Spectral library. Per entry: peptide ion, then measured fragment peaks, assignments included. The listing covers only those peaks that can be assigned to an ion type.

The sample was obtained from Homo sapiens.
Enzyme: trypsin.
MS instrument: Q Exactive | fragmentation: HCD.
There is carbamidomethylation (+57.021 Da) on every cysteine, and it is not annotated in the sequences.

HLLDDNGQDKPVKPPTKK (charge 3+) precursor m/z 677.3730
110.071:756 = imm(H)
129.102:715 = y1-H2O
130.086:82 = y1-NH3
147.113:123 = y1
223.155:737 = a2
244.129:134 = int(DK)
251.150:964 = b2
275.208:74 = y2
325.223:47 = int(KPV)
346.223:163 = b3-H2O
364.234:81 = b3
424.256:214 = int(KPPT)
447.792:139 = y8^2
473.309:55 = y4
479.260:113 = b4
511.840:192 = y9^2
552.349:106 = y5-H2O
570.360:816 = y5
594.287:173 = b5
671.367:253 = precursor-H2O^3
698.456:123 = y6
708.329:96 = b6
718.914:122 = y13^2
730.879:74 = b13^2
731.377:88 = b13^2 iso1
765.348:107 = b7
776.426:112 = y14^2
797.523:61 = y7
833.941:205 = y15^2
876.567:82 = y8-H2O
881.475:117 = y16-H2O^2
881.975:169 = y16-NH3^2
890.482:874 = y16^2
893.408:188 = b8
894.575:999 = y8
938.511:58 = y17-NH3^2
942.501:95 = b17^2
947.024:365 = y17^2
991.409:60 = b9-NH3
1008.435:410 = b9
1022.671:109 = y9
1136.531:107 = b10
1137.699:84 = y10
1460.747:56 = b13
Confidence: 99%

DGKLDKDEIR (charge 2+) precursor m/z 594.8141
112.087:35 = imm(R-NH3)
175.119:324 = y1
186.123:196 = int(GK)
283.140:220 = b3-H2O
288.202:515 = y2
301.150:153 = b3
396.224:77 = b4-H2O
414.234:276 = b4
417.245:211 = y3
508.790:220 = y8^2
529.261:149 = b5
532.272:172 = y4
537.299:675 = y9^2
585.808:169 = precursor-H2O^2
660.363:398 = y5
772.379:51 = b7
775.393:841 = y6
888.476:999 = y7
901.425:134 = b8
Confidence: 99%

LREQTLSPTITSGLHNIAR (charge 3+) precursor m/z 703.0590
110.072:133 = imm(H)
171.112:79 = int(GL)
175.119:152 = y1
181.097:85 = int(PT-H2O)
199.108:105 = int(PT)
246.156:72 = y2
268.129:56 = int(SPT-H2O)
286.139:27 = int(SPT)
305.674:197 = y5^2
359.240:67 = y3
362.215:58 = y6^2
390.727:81 = y7^2
405.727:65 = b7-H2O^2
414.732:79 = b7^2
434.243:130 = y8^2
463.258:63 = b8^2
473.283:218 = y4
484.767:237 = y9^2
504.776:105 = b9-H2O^2
513.783:79 = b9^2
527.292:29 = b4
541.309:87 = y10^2
610.341:417 = y5
620.847:28 = b11^2
628.343:139 = b5
640.358:141 = y12^2
683.869:57 = y13^2
697.052:111 = precursor-H2O^3
697.389:190 = precursor-NH3^3
713.431:73 = a6
723.428:129 = y6
741.423:290 = b6
780.445:480 = y7
800.463:101 = a7
810.446:190 = b7-H2O
828.456:689 = b7
849.466:28 = y8-H2O
867.477:735 = y8
874.966:48 = b16^2
950.516:47 = y9-H2O
968.525:999 = y9
998.561:54 = a9
1008.547:303 = b9-H2O
1026.557:493 = b9
1081.609:237 = y10
1111.646:98 = a10
1139.637:187 = b10
1182.661:116 = y11
1240.696:45 = b11
1279.710:128 = y12
1366.740:54 = y13
1384.741:80 = b13
1469.834:51 = a14
1497.827:66 = b14
Confidence: 99%

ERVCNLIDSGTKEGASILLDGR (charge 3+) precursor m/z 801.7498
175.119:101 = y1
212.139:52 = int(TK-H2O)
230.150:95 = int(TK)
232.140:942 = y2
269.124:46 = b2-NH3
347.167:110 = y3
374.206:45 = int(SGTK)
386.691:52 = b6^2
460.251:122 = y4
545.249:51 = b4
573.335:277 = y5
579.827:195 = y11^2
630.351:70 = y12^2
658.861:55 = y13^2
659.292:149 = b5
678.339:69 = b12-H2O^2
686.419:145 = y6
693.372:60 = y14-H2O^2
702.377:536 = y14^2
742.860:159 = b13-H2O^2
744.380:77 = a6
751.866:344 = b13^2
758.730:68 = y21^3
759.889:76 = y15^2
772.375:280 = b6
773.450:404 = y7
780.376:124 = b14^2
795.743:358 = precursor-H2O^3
815.899:40 = b15^2
844.489:190 = y8
857.465:76 = a7
885.460:359 = b7
901.509:999 = y9
1000.486:879 = b8
1012.541:83 = y10-H2O
1030.551:929 = y10
1059.540:45 = y20^2
1086.548:190 = b20^2
1116.547:41 = a10
1144.540:235 = b10
1158.651:151 = y11
1217.595:77 = a11
1227.575:140 = b11-H2O
1245.589:353 = b11
1316.716:38 = y13
1373.681:56 = b12
1403.750:49 = y14
1518.772:97 = y15
Confidence: 99%

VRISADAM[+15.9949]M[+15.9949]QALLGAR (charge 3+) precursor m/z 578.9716
101.071:96 = imm(Q)
120.081:503 = b2-NH3^2
158.092:68 = y1-NH3
175.119:251 = y1
239.150:77 = b2-NH3
256.176:77 = b2
276.101:118 = int(M[+15.9949]Q)
286.151:84 = y3-NH3
303.177:459 = y3
357.201:104 = b7^2
416.261:569 = y4
430.718:247 = b8^2
527.332:80 = b5
529.345:884 = y5
557.638:138 = precursor-CH4SO^3
600.382:999 = y6
603.783:108 = b11^2
642.356:733 = b6
711.413:203 = y7-NH3
713.392:953 = b7
728.440:522 = y7
796.429:179 = b8-CH4SO
811.477:251 = y8-CH4SO
860.428:623 = b8
875.475:206 = y8
1007.461:105 = b9
Confidence: 99%